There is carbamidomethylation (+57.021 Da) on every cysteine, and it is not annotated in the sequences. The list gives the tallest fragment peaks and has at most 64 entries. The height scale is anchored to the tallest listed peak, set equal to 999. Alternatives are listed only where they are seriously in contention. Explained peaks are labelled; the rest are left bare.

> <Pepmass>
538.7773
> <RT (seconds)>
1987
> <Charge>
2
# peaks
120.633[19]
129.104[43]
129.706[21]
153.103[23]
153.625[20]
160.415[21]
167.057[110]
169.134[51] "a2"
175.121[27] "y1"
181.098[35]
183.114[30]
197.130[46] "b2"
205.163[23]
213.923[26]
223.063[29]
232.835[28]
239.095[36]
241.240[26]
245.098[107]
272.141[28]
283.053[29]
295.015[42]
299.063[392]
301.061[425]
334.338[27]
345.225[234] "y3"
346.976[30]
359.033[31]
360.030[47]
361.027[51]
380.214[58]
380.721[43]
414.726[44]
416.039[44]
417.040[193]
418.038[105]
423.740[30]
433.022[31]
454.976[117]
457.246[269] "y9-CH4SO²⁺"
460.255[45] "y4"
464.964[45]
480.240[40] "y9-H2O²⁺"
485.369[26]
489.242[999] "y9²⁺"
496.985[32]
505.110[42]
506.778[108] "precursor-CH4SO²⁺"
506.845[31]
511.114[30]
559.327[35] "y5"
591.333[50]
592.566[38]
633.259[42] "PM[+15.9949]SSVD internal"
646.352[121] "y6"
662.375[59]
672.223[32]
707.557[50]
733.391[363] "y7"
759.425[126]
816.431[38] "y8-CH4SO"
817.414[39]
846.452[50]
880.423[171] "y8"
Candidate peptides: {"VPM[+15.9949]SSVDLGR": 0.99}
Chemical formula: C44H77N13O16S | Share of listed intensity explained: 46% | Backbone bonds with an ion: 8 of 9 | From protein: Synaptotagmin-5 (SYT5, O00445) | Location: 212-221 | Organism: Homo sapiens | Observed mass: 1075.540 Da | Residues whose order the peaks leave open: L8-G9

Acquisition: In terms of species, the sample is from Homo sapiens. Proteins were proteolysed with trypsin. Fragmentation type: HCD.